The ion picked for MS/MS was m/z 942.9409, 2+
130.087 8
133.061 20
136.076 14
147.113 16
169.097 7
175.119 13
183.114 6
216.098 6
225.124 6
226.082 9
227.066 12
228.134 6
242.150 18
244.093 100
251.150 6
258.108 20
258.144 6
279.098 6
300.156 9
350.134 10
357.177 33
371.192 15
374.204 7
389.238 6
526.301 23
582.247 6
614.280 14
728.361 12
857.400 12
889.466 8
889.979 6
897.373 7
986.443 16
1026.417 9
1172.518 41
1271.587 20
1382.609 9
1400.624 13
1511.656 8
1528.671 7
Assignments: 147.113 y1; 389.238 y3; 526.301 y4; 728.361 y6; 857.400 y7; 986.443 y8; 1172.518 y9; 1271.587 y10; 1400.624 y11; 1528.671 y12; 244.093 b2; 357.177 b3; 614.280 b5; 130.087 y1-NH3; 258.144 y2-H2O; 1382.609 y11-H2O; 1511.656 y12-NH3; 226.082 b2-H2O; 227.066 b2-NH3; 216.098 a2; 242.150 QL internal; 251.150 HL internal; 258.108 QE internal; 371.192 LQE internal
Top hit: DQLQEVWEESDHLEK (99%)
PTMs: none | Elemental formula: C81H121N21O31 | Mass error: +7.2 ppm | Bond coverage: 11 of 14 | Measured neutral mass: 1883.867 Da

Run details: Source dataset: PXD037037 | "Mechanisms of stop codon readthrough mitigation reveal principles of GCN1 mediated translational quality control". Species in the dataset: Caenorhabditis elegans and Homo sapiens. The peptides come from proteins digested with trypsin. For these measurements the instrument was Q Exactive HF and fragmentation was done by HCD.